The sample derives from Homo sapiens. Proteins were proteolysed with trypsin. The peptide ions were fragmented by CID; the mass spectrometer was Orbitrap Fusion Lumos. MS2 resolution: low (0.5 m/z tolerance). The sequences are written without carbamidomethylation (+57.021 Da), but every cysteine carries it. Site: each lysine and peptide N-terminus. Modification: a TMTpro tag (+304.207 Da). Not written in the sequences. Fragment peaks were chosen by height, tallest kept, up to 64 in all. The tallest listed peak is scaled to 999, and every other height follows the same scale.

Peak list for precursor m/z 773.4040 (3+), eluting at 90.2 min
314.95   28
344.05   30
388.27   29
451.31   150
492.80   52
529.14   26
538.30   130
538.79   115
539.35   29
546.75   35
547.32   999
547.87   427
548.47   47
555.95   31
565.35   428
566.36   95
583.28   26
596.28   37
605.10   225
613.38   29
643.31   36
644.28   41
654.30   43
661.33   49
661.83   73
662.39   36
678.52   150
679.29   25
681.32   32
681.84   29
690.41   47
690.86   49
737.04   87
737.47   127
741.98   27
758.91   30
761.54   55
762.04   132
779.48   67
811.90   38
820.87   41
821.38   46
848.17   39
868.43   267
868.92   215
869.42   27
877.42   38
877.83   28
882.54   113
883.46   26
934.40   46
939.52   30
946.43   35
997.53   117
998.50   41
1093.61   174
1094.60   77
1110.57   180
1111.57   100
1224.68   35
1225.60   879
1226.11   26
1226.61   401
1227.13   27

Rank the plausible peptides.
FMADIDLDPGCTLNK
How sure: 99%
Close rivals: none

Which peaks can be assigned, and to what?
- 451.31: y1+
- 538.30: y7-H2O++
- 547.32: y7++ or y2-H2O+
- 555.95: b7++
- 565.35: y2+
- 566.36: y2+ 13C
- 583.28: b2+
- 605.10: y8++
- 613.38: b8++
- 654.30: b3+
- 678.52: y3+
- 690.41: b10++
- 779.48: y4+
- 811.90: b12-H2O++
- 820.87: b12++
- 868.43: y13++ or b13-H2O++
- 877.42: b13++
- 882.54: b5+
- 883.46: b5+ 13C
- 939.52: y5+
- 997.53: b6+
- 998.50: b6+ 13C
- 1093.61: y7+
- 1094.60: y7+ 13C
- 1110.57: b7+
- 1111.57: b7+ 13C
- 1225.60: b8+